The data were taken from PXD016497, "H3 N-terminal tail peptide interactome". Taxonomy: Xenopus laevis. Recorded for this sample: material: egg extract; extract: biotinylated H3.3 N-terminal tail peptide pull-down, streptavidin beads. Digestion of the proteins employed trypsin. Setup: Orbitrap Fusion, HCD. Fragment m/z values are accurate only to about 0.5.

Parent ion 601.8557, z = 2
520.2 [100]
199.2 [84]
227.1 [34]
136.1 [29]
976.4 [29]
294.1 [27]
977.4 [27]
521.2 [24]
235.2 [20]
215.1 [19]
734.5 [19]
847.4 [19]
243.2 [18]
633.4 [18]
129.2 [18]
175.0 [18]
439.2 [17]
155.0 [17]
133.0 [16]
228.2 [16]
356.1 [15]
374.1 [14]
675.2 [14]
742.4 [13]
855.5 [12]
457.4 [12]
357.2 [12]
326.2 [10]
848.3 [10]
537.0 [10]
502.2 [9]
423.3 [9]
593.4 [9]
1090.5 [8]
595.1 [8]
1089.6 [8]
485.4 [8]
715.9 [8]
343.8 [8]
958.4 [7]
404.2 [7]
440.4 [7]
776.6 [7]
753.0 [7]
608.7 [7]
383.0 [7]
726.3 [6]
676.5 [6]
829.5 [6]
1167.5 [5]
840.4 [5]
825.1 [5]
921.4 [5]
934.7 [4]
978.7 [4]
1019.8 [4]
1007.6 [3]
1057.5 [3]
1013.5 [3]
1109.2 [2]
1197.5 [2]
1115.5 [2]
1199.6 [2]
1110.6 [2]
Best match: ILELTIPEFK - 99%
Molecular formula: C58H95N11O16; Monoisotopic mass: 1201.6958 Da; Error: +0.8 ppm; Matched intensity: 49%; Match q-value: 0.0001; Neutral mass: 1201.697 Da; Residues whose order the peaks leave open: F9-K10
Fragment ions:
520.2 [100] y4+
199.2 [84] a2+
227.1 [34] b2+
136.1 [29] unknown
976.4 [29] y8+
294.1 [27] y2+
977.4 [27] unknown
521.2 [24] y4+ isotope
235.2 [20] unknown
215.1 [19] unknown
734.5 [19] y6+
847.4 [19] y7+
243.2 [18] unknown
633.4 [18] y5+
129.2 [18] y1-H2O+
175.0 [18] unknown
439.2 [17] unknown
155.0 [17] unknown
133.0 [16] unknown
228.2 [16] unknown
356.1 [15] b3+
374.1 [14] unknown
675.2 [14] unknown
742.4 [13] unknown
855.5 [12] unknown
457.4 [12] unknown
357.2 [12] unknown
326.2 [10] unknown
848.3 [10] y7+ isotope
537.0 [10] unknown
502.2 [9] y4-H2O+
423.3 [9] y3+
593.4 [9] unknown
1090.5 [8] unknown
595.1 [8] unknown
1089.6 [8] y9+
485.4 [8] unknown
715.9 [8] unknown
343.8 [8] unknown
958.4 [7] y8-H2O+
404.2 [7] unknown
440.4 [7] unknown
776.6 [7] unknown
753.0 [7] unknown
608.7 [7] unknown
383.0 [7] unknown
726.3 [6] unknown
676.5 [6] unknown
829.5 [6] y7-H2O+
1167.5 [5] unknown
840.4 [5] unknown
825.1 [5] unknown
921.4 [5] unknown
934.7 [4] unknown
978.7 [4] unknown
1019.8 [4] unknown
1007.6 [3] unknown
1057.5 [3] unknown
1013.5 [3] unknown
1109.2 [2] unknown
1197.5 [2] unknown
1115.5 [2] unknown
1199.6 [2] unknown
1110.6 [2] unknown